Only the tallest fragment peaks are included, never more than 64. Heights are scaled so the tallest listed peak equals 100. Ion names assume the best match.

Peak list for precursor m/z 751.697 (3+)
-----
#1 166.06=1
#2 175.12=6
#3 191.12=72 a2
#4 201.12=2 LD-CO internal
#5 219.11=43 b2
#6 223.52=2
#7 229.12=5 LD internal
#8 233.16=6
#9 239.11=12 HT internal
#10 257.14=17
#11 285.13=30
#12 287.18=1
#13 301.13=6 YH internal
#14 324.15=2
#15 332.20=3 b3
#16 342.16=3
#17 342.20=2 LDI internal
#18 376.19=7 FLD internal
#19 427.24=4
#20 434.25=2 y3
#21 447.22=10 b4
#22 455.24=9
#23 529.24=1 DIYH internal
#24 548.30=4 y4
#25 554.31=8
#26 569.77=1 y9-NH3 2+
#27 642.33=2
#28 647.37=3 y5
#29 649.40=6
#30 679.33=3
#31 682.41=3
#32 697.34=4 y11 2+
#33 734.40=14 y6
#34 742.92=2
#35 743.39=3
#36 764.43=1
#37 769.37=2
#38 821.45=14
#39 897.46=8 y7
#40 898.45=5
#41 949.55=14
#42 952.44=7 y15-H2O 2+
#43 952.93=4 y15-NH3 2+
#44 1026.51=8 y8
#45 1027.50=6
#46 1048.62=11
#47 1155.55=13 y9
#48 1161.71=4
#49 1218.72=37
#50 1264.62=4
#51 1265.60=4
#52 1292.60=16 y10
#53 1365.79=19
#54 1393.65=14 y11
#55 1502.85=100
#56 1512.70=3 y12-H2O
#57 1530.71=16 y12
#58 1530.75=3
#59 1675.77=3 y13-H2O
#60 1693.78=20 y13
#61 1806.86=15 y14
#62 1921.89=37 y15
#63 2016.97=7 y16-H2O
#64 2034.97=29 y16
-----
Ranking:
1. AFLDIYHTHEEYSVNMRK: firm
Intensity explained: 54%
Cleavages seen: 14 of 17
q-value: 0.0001
From protein: Glutamate dehydrogenase (gdhA, A0A060HPJ2)
Neutral mass: 2252.069 Da
Order taken from the database: A1-F2, M16-K18

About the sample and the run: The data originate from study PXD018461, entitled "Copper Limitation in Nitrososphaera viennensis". The sample was taken from Nitrososphaera viennensis EN76. Sample conditions: strain: EN76; material: cells; treatment: copper limitation (TETA chelator); time: 13 days; extract: TRIzol protein extract. Enzymatic digestion was performed using trypsin. Spectrometer: Q Exactive Plus. Fragment m/z values are singly charged equivalents where a charge could be assigned, and as recorded otherwise.